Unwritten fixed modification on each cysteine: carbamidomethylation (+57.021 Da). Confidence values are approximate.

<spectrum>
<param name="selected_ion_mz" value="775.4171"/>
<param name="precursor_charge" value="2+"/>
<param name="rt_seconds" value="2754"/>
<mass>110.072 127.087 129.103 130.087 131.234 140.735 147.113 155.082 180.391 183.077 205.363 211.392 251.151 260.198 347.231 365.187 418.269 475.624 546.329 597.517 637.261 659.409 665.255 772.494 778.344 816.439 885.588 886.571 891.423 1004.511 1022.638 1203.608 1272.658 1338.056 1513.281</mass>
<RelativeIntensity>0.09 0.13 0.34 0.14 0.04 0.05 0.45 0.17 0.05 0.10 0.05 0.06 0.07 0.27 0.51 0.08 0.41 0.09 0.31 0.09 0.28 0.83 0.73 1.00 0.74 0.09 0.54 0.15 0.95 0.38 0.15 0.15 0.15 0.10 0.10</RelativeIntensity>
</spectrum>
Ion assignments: y1 +K at 147.113, y2 +L at 260.198, y3 +S at 347.231, y4 +A at 418.269, y5 +Q at 546.329, y6 +L at 659.409, y7 +I at 772.494, y8 +L at 885.588, y9 +H at 1022.638, b2 +[Gln->pyro-Glu]-QA at 183.077, b6 at 665.255, b7 +L at 778.344, b8 +I at 891.423, b9 +L at 1004.511, b11 +QA at 1203.608, y1-18 at 129.103, y1-17 at 130.087, a2 at 155.082, a6 at 637.261, int(HL) at 251.151, imm H at 110.072
Likeliest peptide: [Gln->pyro-Glu]-QAETDHLILQASLK
Reliability: near certain, 99%
Matched intensity: 88%
Protein match: GRIP and coiled-coil domain-containing protein 2 (GCC2, Q8IWJ2)
Residues: 1237-1250
Stretches of unproven order: Q1-A2, E3-D5

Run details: Sample species: Homo sapiens. Protease for the digest: trypsin. Ions fragmented via HCD.